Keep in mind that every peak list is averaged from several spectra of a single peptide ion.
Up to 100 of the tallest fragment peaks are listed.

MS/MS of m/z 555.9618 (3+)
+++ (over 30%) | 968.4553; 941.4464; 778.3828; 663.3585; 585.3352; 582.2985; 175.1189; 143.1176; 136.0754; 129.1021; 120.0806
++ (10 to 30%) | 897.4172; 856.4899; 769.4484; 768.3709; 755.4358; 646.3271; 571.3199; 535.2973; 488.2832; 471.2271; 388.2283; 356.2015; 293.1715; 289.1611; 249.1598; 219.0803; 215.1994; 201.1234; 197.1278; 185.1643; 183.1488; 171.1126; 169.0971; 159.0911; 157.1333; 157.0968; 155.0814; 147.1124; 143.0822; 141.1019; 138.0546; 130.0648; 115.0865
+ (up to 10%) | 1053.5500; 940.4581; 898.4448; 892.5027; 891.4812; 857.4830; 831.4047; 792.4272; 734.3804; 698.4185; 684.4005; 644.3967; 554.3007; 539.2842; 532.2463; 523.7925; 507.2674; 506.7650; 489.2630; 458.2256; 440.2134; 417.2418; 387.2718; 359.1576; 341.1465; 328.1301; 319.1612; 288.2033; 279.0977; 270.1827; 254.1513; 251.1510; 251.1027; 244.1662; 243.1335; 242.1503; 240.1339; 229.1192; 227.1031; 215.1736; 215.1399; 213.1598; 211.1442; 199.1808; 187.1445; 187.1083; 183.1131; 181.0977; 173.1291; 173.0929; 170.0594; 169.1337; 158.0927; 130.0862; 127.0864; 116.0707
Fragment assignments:
158.0927	y1-NH3
159.0911	immonium W
175.1189	y1
293.1715	y5^2
356.2015	b3
417.2418	y3
440.2134	b7-H2O^2
488.2832	y4
554.3007	a5
582.2985	b5
585.3352	y5
698.4185	y6
768.3709	b6
769.4484	y7
897.4172	b7
940.4581	a8
968.4553	b8
Possible sequences:
1. RAQPEWEALPAIER - 99%
Elemental formula: C74H116N22O22 | Share of listed intensity explained: 27% | Cleavages seen: 9 of 13 | Protein match: Lactaldehyde dehydrogenase (aldA, P25553) | Position in protein: 55-68 | Taxon: Escherichia coli | Residues the ladder does not order: R1-Q3, P4-E5, I12-E13

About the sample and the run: Sample species: Escherichia coli. The experiment used HCD for fragmentation.